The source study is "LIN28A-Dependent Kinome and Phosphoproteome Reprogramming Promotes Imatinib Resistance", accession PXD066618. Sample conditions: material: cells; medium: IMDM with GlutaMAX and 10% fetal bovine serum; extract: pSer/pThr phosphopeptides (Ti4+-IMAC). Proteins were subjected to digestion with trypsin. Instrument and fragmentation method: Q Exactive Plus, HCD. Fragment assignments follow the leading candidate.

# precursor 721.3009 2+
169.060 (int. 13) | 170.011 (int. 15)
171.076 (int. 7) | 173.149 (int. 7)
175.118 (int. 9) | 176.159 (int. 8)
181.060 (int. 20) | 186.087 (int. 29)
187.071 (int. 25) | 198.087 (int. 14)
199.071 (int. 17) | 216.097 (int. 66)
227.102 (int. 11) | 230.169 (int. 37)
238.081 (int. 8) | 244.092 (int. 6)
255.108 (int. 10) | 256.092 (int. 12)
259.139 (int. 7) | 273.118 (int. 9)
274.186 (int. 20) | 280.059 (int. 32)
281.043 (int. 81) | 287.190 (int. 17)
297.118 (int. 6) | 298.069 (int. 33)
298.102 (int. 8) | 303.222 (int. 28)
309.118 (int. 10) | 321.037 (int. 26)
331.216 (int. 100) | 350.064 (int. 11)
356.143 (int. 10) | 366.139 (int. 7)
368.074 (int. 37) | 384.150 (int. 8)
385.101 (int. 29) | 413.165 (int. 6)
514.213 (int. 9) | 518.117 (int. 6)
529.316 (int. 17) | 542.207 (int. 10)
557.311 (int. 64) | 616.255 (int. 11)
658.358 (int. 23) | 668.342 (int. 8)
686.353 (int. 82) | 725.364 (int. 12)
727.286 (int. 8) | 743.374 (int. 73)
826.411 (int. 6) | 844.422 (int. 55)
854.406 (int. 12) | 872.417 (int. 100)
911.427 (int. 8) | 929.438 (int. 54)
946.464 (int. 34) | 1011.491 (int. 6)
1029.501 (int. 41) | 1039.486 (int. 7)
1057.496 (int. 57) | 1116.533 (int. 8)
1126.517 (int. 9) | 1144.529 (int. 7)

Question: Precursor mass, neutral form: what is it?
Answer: Mass (neutral) 1440.587 Da, computed as (m/z − 1.00728) × 2.

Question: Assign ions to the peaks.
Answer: 170.011 = y1 +C(+47.98), 298.069 = y2 +Q, 385.101 = y3 +S, 331.216 = b1 +(+229.16)-T, 557.311 = b3 +PE, 686.353 = b4 +E, 743.374 = b5 +G, 872.417 = b6 +E, 929.438 = b7 +G, 1057.496 = b8 +Q, 1144.529 = b9 +S, 280.059 = y2-H2O, 281.043 = y2-NH3, 368.074 = y3-NH3, 668.342 = b4-H2O, 725.364 = b5-H2O, 854.406 = b6-H2O, 911.427 = b7-H2O, 1039.486 = b8-H2O, 1126.517 = b9-H2O, 303.222 = a1, 529.316 = a3, 658.358 = a4, 844.422 = a6, 1029.501 = a8, 1116.533 = a9, 169.060 = int(EG-H2O), 186.087 = int(GQ), 187.071 = int(EG), 198.087 = int(QS-H2O), 216.097 = int(QS), 227.102 = int(PE), 244.092 = int(GEG), 255.108 = int(GQS-H2O), 273.118 = int(GQS), 356.143 = int(PEE), 413.165 = int(PEEG), 542.207 = int(PEEGE), 230.169 = whole tag

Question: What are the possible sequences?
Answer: (+229.16)-TPEEGEGQSQC(+47.98)
ID confidence: 0.90

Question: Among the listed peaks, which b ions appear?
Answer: b1, b3, b4, b5, b6, b7, b8 and b9.

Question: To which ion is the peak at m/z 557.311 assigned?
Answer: The ion b3 accounts for m/z 557.311: the first 3 residues (TPE), charge 1+.